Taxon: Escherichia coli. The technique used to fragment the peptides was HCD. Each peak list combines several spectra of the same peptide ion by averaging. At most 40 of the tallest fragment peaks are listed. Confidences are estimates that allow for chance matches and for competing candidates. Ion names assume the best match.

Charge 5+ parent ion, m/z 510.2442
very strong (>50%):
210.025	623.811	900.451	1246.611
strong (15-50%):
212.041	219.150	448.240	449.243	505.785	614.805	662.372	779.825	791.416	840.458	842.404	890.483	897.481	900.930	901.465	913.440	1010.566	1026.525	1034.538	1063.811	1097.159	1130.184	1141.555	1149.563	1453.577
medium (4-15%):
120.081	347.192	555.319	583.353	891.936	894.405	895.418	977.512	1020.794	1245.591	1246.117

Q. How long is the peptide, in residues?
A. 23 residues long.

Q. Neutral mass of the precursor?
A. Using (m/z − 1.00728) × 5, the mass is 2546.185 Da.

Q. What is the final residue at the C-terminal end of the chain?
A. Lysine, i.e. K.

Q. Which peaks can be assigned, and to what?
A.
623.811  y12^2
1246.611  y12
1141.555  b10
791.416  y7
913.440  b8
1026.525  b9
1034.538  y10
890.483  y8
448.240  y4
900.930  y17-H2O^2
662.372  y6
219.150  a2
842.404  b7
614.805  y12-H2O^2
1149.563  y11
977.512  y9
120.081  Imm-F
347.192  y3

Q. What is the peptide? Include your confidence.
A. FVDEHTLALDC[Carbamidomethyl]PDGSVETLTAEK, 0.99

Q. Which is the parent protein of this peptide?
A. Soluble pyridine nucleotide transhydrogenase (sthA, P27306), residues 119 to 141.